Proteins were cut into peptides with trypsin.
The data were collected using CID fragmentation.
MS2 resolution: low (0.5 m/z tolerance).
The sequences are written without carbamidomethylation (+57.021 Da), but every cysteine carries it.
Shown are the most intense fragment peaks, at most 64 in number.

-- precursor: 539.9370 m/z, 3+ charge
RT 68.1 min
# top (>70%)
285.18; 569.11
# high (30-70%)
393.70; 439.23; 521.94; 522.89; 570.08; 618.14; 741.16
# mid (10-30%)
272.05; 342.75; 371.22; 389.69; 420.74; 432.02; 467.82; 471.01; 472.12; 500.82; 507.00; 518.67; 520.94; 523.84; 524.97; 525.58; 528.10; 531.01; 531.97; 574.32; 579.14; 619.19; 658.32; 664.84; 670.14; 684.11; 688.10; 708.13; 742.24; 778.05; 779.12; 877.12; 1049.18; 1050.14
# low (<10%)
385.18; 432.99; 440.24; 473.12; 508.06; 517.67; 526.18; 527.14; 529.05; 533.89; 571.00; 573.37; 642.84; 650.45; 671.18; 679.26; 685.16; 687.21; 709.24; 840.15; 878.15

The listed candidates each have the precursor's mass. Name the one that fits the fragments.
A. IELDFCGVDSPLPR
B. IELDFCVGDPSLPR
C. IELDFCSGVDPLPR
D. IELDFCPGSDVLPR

Pick B, IELDFCVGDPSLPR. The matched b and y ions number 15 for A, 19 for B, 10 for C and 10 for D.

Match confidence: 0.99
Marked peaks:
272.05	y2+ +PR
385.18	y3+ +L
472.12	y4+ +S
569.11	y5+ +P
285.18	y5++
684.11	y6+ +D
741.16	y7+ +G
371.22	y7++
840.15	y8+ +V
420.74	y8++
500.82	y9++ +C
574.32	y10++ +F
688.10	y12++ +LD
471.01	b4+
618.14	b5+ +F
778.05	b6+ +C
877.12	b7+ +V
439.23	b7++
1049.18	b9+ +GD
524.97	b9++
533.89	prec-H2O+++
473.12	y4+ isotope
570.08	y5+ isotope
619.19	b5+ isotope
742.24	y7+ isotope
779.12	b6+ isotope
878.15	b7+ isotope
1050.14	b9+ isotope